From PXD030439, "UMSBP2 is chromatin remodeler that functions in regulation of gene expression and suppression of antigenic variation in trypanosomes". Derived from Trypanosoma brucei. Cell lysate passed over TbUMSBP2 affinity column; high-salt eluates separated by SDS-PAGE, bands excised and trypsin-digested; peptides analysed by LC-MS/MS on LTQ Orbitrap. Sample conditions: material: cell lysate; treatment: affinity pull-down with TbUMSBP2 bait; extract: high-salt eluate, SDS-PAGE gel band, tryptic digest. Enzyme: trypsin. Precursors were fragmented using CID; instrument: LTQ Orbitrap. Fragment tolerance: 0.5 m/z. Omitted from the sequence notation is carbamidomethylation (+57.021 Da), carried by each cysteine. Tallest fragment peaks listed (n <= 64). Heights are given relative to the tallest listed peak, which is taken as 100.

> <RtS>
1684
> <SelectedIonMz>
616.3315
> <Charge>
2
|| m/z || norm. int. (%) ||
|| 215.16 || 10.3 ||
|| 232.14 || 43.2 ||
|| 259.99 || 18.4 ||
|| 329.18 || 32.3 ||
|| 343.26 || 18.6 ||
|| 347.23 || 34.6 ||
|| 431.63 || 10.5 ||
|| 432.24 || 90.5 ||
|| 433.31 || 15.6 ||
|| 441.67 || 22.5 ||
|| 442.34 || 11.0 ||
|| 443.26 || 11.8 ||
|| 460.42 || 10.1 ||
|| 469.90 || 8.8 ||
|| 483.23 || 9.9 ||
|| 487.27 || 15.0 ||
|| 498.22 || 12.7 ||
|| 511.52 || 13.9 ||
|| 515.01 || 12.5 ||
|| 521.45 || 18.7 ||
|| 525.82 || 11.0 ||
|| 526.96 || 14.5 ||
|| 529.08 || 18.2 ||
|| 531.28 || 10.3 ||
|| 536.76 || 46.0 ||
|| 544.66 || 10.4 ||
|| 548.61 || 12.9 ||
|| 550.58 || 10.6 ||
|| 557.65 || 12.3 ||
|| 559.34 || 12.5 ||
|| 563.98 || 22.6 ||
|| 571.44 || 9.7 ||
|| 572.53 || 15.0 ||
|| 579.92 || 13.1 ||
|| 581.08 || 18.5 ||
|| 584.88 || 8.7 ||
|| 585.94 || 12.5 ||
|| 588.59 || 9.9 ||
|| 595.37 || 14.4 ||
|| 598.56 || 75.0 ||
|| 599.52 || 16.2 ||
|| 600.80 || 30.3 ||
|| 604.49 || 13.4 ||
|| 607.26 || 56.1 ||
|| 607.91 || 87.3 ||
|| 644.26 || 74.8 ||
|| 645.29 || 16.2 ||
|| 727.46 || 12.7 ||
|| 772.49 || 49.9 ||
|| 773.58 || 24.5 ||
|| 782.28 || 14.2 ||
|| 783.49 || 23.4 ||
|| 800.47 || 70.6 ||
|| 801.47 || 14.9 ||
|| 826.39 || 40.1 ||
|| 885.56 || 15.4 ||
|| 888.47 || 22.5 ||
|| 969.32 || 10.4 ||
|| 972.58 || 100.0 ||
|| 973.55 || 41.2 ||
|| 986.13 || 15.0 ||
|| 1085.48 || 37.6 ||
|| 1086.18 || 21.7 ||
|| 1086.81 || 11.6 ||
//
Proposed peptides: {"CVSLKPDWVK": "secure"}
Modified residues: only the fixed ones | Elemental formula: C56H90N14O15S | Monoisotopic mass: 1230.6431 Da | Precursor error: +4.4 ppm | Intensity explained: 52% | Bonds covered: 7 of 9 | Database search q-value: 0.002 | Protein match: Stress-induced protein sti1, putative (Tb05.26K5.210, Q57ZX0) | Protein's organism: Trypanosoma brucei | Observed mass: 1230.648 Da
Fragment assignments: a(2) = 232.14; b(2) = 259.99; b(3)-H2O = 329.18; b(3) = 347.23; y(3) = 432.24; y(3) iso1 = 433.31; b(4)-H2O = 442.34; y(7)++ or b(4)-NH3 = 443.26; b(4) = 460.42; y(9)++ = 536.76; parent-H2O++ = 607.26; y(5) = 644.26; y(5) iso1 = 645.29; y(6) = 772.49; y(6) iso1 = 773.58; b(7)-NH3 = 783.49; b(7) = 800.47; b(7) iso1 = 801.47; y(7) = 885.56; y(8) = 972.58; y(8) iso1 = 973.55; b(9) = 1085.48